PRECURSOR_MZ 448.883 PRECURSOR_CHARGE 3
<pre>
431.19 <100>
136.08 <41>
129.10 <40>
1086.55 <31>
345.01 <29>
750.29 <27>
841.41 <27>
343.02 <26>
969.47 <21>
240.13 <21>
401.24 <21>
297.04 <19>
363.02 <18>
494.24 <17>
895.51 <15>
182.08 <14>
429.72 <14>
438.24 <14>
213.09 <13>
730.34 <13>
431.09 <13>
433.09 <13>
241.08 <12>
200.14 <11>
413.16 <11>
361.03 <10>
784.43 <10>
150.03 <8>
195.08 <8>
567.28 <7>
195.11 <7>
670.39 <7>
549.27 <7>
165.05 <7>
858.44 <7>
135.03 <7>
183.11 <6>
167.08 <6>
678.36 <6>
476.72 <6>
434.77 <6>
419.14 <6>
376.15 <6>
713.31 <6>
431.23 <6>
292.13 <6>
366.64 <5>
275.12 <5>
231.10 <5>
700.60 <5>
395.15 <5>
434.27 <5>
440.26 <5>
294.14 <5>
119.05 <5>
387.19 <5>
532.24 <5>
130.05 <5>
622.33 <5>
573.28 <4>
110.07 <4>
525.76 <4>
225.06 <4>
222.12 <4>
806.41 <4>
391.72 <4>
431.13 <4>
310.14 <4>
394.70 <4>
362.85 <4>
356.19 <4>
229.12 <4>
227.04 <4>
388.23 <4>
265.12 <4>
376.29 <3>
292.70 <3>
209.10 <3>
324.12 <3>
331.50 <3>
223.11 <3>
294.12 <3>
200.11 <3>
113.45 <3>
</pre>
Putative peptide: EEVEKYEKQY
Confidence: 99%
Modified residues: none
Molecular formula: C60H89N13O22
Monoisotopic mass: 1343.6245 Da
Share of listed intensity explained: 29%
Bonds covered: 8 of 9
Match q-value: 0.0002
Protein: Interferon-induced GTP-binding protein Mx2 (MX2, P20592)
Organism: Homo sapiens
Identified fragments: 136.08: imm(Y); 182.08: y1; 231.10: a2; 241.08: b2-H2O; 292.13: y2-H2O; 310.14: y2; 362.85: y8 3+; 429.72: y6 2+; 438.24: y3; 494.24: y7 2+; 549.27: y4-H2O; 567.28: y4; 573.28: b9-H2O 2+; 713.31: y5-NH3; 730.34: y5; 841.41: y6-NH3; 858.44: y6; 969.47: y7-H2O; 1086.55: y8

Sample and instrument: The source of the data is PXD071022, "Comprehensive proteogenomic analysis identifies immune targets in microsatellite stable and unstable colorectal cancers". Source organism: Homo sapiens. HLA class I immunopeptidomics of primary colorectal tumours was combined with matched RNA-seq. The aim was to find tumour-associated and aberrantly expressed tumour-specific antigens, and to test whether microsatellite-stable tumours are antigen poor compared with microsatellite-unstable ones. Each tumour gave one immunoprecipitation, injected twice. Sample details: material: primary tumor tissue (colon); clinical group: colorectal signet ring cell carcinoma; extract: HLA class I peptides (W6/32 immunoprecipitation). The samples were not digested with a protease. Mass spectrometer: Orbitrap Ascend.